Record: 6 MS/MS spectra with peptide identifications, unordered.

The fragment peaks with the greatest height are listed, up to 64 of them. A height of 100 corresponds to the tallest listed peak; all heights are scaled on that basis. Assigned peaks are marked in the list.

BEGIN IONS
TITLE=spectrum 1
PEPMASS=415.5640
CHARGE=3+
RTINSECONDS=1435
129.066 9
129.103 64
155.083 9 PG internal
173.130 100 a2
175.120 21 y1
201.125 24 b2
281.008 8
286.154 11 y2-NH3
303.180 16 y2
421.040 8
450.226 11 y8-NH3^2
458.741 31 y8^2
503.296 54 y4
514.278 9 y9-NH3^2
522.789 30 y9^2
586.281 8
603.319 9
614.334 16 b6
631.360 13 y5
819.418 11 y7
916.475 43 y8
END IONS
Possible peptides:
1. TVKPGMQSLQR (high)
Elemental formula: C52H93N17O16S
Taxon: Trichoplusia ni
Observed mass: 1243.670 Da

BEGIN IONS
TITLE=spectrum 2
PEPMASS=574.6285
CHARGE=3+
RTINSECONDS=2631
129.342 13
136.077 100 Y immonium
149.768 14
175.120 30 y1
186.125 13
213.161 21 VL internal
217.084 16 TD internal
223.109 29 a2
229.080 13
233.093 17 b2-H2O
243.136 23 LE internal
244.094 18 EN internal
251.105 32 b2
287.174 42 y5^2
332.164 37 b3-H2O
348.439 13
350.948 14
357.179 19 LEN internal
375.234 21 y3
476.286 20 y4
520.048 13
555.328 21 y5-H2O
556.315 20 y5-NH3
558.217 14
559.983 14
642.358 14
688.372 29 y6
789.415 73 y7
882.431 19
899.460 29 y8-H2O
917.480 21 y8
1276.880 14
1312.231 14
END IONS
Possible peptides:
1. YSVLENVQTDPTSLR (high)
Elemental formula: C74H120N20O27
Taxon: Trichoplusia ni
Observed mass: 1720.864 Da

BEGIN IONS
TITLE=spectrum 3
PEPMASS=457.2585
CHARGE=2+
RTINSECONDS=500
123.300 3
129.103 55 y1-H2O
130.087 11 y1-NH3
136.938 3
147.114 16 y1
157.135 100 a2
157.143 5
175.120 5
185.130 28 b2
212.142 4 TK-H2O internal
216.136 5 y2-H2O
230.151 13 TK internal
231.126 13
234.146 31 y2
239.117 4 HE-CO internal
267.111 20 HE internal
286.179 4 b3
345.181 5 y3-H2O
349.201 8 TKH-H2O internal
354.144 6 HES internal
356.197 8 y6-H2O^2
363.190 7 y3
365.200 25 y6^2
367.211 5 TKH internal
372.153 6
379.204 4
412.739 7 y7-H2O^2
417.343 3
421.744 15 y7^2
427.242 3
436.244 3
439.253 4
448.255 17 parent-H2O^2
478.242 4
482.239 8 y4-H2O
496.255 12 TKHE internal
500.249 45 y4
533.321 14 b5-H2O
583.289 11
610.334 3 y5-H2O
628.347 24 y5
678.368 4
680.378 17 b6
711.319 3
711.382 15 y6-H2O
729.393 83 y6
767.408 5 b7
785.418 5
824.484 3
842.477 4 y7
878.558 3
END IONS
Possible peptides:
1. ALTKHESK (high)
Elemental formula: C39H68N12O13
Taxon: Trichoplusia ni
Observed mass: 912.502 Da

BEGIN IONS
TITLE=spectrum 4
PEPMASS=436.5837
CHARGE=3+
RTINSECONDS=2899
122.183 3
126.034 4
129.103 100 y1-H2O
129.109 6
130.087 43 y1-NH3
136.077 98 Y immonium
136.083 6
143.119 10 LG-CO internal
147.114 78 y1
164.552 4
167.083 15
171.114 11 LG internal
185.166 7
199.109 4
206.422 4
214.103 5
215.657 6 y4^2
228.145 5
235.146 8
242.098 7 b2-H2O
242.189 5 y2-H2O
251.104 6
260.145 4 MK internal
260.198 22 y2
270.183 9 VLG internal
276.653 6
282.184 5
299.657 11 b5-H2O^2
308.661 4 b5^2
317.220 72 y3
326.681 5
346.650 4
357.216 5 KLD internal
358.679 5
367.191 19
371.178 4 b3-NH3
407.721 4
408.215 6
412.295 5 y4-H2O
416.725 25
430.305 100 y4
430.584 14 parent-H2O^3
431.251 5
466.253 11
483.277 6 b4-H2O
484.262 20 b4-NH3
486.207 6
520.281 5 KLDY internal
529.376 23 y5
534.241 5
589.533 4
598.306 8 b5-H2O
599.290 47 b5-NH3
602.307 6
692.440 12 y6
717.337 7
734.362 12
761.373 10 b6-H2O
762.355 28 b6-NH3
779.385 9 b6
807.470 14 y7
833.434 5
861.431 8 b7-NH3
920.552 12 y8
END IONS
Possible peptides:
1. QMKLDYVLGLK (high)
Elemental formula: C60H102N14O16S
Taxon: Trichoplusia ni
Observed mass: 1306.729 Da

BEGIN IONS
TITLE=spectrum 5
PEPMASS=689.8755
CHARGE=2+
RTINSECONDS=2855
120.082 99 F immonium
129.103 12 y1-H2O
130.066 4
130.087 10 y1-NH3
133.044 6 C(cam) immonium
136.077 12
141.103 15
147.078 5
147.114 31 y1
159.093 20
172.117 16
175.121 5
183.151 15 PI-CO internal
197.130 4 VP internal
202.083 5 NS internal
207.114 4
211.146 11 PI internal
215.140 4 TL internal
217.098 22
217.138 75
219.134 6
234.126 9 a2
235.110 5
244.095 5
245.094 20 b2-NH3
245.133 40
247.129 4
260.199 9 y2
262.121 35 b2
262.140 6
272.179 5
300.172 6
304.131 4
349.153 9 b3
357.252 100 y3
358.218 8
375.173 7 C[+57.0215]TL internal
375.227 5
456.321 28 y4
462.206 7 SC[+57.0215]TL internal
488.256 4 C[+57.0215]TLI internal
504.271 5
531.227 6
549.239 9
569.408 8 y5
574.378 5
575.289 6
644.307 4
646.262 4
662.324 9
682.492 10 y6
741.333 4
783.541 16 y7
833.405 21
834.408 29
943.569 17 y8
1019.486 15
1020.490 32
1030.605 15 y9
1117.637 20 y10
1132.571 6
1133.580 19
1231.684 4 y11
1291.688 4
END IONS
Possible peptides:
1. FNSSC[+57.0215]TLIVPIK (high)
Elemental formula: C62H103N15O18S
Taxon: Trichoplusia ni
Observed mass: 1377.736 Da

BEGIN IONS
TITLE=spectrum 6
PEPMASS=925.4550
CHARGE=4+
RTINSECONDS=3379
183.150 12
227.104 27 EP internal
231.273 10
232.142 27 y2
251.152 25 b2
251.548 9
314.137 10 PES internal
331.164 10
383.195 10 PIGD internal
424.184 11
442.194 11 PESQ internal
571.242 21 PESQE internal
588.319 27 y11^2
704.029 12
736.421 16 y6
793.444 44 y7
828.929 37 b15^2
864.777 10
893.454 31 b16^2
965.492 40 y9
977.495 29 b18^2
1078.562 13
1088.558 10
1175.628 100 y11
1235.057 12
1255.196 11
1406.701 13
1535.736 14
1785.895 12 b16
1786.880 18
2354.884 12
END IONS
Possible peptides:
1. LHSQLSGRLDSFSLDEPAPESQEPIGDGPFFIGR (fairly high)
Elemental formula: C164H248N44O54
Taxon: Trichoplusia ni
Observed mass: 3697.791 Da

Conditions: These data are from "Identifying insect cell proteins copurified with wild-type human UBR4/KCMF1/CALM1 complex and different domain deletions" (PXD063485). Taxon: Trichoplusia ni. Conditions of this sample: strain: High Five cells; material: purified recombinant human UBR4/KCMF1/CALM1 complex with copurified insect proteins; extract: HisTrap affinity and size-exclusion purification. Proteolysis was carried out with trypsin. Peptides were fragmented with HCD and the spectra were recorded on Orbitrap Exploris 480.